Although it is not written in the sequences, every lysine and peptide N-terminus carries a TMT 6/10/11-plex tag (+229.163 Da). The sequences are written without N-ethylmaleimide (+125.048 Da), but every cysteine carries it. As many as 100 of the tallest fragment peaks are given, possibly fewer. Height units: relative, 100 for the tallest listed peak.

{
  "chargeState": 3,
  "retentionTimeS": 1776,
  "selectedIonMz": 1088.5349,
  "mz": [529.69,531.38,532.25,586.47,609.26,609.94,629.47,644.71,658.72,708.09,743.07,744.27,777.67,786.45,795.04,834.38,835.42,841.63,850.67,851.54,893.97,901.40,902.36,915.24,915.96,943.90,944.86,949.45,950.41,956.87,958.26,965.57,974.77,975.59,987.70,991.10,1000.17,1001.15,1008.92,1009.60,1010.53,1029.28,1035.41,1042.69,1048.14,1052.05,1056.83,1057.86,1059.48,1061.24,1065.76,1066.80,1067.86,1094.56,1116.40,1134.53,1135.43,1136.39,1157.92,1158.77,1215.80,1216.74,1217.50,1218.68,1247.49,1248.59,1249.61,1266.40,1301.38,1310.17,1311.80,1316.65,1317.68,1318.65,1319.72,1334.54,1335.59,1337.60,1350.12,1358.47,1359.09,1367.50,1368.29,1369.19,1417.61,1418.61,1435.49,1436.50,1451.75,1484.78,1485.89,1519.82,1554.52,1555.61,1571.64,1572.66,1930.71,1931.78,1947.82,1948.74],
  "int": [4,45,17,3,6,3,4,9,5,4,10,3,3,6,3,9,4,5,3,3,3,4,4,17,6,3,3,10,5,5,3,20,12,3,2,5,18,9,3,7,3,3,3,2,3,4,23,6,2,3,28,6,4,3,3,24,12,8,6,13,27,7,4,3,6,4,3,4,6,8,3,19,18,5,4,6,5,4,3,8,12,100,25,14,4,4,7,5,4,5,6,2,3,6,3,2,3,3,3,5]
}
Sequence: GKEESCVPASQETSLGQDTSDPASTR, probability 99%
PTMs: only the fixed ones
Precursor error: +5.0 ppm
Share of listed intensity explained: 53%
Cleavages seen: 8 of 25
Protein: A-kinase anchor protein 1, mitochondrial (Akap1, O08715)
Species: Mus musculus
Ion assignments:
531.38 y5
532.25 y5 13C
743.07 b9++
786.45 b10++
834.38 y8
835.42 y8 13C
915.24 b12++
949.45 y9
950.41 y9 13C
965.57 b13++ or y19-H2O++
974.77 y19++
1000.17 b14-H2O++
1056.83 b15-H2O++
1059.48 y10-H2O
1065.76 b15++
1134.53 y11
1135.43 y11 13C
1215.80 b18++
1316.65 b7 or y13-H2O
1358.47 b21-H2O++
1367.50 b21++
1484.78 b9
1947.82 y19
1948.74 y19 13C

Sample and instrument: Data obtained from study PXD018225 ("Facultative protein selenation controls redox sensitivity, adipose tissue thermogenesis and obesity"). The material is from Mus musculus. Protease used: trypsin. The mass spectrometer used was LTQ Orbitrap Velos, with CID as the fragmentation method. Fragment masses are of low resolution, good to about 0.5 m/z.